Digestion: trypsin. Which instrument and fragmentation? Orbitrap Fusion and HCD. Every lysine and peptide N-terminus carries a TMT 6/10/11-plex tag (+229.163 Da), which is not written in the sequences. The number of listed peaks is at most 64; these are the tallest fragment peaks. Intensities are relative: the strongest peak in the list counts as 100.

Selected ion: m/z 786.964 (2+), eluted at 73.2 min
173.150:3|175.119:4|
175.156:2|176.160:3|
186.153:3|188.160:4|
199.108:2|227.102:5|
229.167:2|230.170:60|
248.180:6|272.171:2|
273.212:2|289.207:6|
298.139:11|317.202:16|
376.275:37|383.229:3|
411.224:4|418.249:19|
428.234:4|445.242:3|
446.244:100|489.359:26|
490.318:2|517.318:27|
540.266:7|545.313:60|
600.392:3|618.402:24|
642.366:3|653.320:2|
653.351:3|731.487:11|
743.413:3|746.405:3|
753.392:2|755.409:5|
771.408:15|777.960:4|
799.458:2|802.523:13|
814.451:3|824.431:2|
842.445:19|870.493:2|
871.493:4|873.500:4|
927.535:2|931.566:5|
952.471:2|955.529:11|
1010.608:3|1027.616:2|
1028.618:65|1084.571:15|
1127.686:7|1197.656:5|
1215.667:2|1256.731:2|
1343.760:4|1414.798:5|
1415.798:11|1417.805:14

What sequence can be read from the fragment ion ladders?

Precursor (2+) at m/z 786.964: neutral mass 1571.913 Da.

Stepping through the y ions from the C-terminus, beginning from water plus a proton (19.018):
y1 376.275: +357.257 = K(+229.16)
y2 489.359: +113.084 = L/I
y3 618.402: +129.043 = E
y4 731.487: +113.085 = L/I
y5 802.523: +71.036 = A
y6 931.566: +129.043 = E
y7 1028.618: +97.052 = P
y8 1127.686: +99.068 = V
y9 1256.731: +129.045 = E
The whole peptide (MH+) lies 316.19 above the last y ion, matching S with the terminal +229.16

b-ion ladder, read starting at the N-terminus, from a single proton (1.007):
b1 317.202: +316.195 = S with the terminal +229.16
b2 446.244: +129.042 = E
b3 545.313: +99.069 = V
b4 642.366: +97.053 = P
b5 771.408: +129.042 = E
b6 842.445: +71.037 = A
b7 955.529: +113.084 = L/I
b8 1084.571: +129.042 = E
b9 1197.656: +113.085 = L/I
Taking water and the last b ion from MH+ leaves 357.25 = K(+229.16)

The matching peptide is SEVPEAIELK; 1571.918 Da is its calculated mass. Note that the steps do not separate L from I.

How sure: 99%
Annotation:
y1	376.275
y2	489.359
y3	618.402
y4	731.487
y5	802.523
y6	931.566
y7	1028.618
y8	1127.686
y9	1256.731
b1	317.202
b2	446.244
b3	545.313
b4	642.366
b5	771.408
b6	842.445
b7	955.529
b8	1084.571
b9	1197.656
y3-H2O	600.392
y7-H2O	1010.608
b2-H2O	428.234
b5-H2O	753.392
b6-H2O	824.431
a1	289.207
a2	418.249
a3	517.318
a5	743.413
a6	814.451
a7	927.535
p-H2O^2	777.960
internal PE-CO	199.108
internal PE	227.102
internal PEA	298.139
internal PEAI	411.224
internal PEAIE	540.266
internal PEAIEL	653.351
intact tag	230.170